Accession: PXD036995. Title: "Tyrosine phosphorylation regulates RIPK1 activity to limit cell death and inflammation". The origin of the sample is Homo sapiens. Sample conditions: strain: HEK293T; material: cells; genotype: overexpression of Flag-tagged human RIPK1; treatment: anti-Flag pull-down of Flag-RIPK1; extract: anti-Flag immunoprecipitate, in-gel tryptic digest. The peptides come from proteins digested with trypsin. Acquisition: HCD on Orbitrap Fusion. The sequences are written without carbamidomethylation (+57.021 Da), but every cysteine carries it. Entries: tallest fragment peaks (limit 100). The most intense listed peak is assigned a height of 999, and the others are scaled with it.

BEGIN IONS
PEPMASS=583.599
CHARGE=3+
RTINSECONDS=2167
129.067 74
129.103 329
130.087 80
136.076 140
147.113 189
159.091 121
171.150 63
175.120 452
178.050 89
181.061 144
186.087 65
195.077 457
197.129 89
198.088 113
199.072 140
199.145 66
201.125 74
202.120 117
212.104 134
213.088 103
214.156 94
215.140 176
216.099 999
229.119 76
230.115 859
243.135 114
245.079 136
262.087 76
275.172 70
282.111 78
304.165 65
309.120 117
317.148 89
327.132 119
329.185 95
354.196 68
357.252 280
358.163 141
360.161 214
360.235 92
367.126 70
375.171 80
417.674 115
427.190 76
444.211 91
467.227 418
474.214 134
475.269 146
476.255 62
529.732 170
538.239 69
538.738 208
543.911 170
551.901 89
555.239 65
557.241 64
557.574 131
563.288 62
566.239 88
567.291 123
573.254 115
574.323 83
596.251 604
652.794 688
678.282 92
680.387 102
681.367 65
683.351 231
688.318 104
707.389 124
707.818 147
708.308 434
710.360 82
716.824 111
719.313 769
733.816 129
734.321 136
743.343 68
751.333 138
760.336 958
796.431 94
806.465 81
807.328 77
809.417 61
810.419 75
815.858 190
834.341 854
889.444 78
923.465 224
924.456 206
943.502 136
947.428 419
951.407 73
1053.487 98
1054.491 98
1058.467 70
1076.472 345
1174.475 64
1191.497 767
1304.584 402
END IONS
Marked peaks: y1 = 175.12, y2 = 304.17, y3 = 467.23, y5 = 719.31, y5++ = 360.16, y6 = 834.34, y6++ = 417.67, y7 = 947.43, y7++ = 474.21, y8 = 1076.47, y8++ = 538.74, y9 = 1191.50, y9++ = 596.25, y10 = 1304.58, y10++ = 652.79, y11++ = 716.82, y12++ = 760.34, b2 = 230.12, b3 = 317.15, y8-H2O = 1058.47, y8-H2O++ = 529.73, y9-NH3 = 1174.48, y11-H2O++ = 707.82, y11-NH3++ = 708.31, y12-H2O++ = 751.33, y13-NH3++ = 815.86, b2-H2O = 212.10, b2-NH3 = 213.09, a2 = 202.12, QS-H2O internal = 198.09, ID-CO internal = 201.13, EI-CO internal = 215.14, QS internal = 216.10, ID internal = 229.12, EI internal = 243.14, DE internal = 245.08, SQI internal = 329.19, IDE internal = 358.16, SQID internal = 444.21, imm(Y) = 136.08
Proposed sequence: TQSQIDEIDHDYER - confident, 99%
Modified residues: none
Elemental formula: C72H109N21O30
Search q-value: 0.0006
Source protein: Receptor-interacting serine/threonine-protein kinase 1 (RIPK1, Q13546)
Protein's organism: Homo sapiens
Precursor neutral mass: 1747.775 Da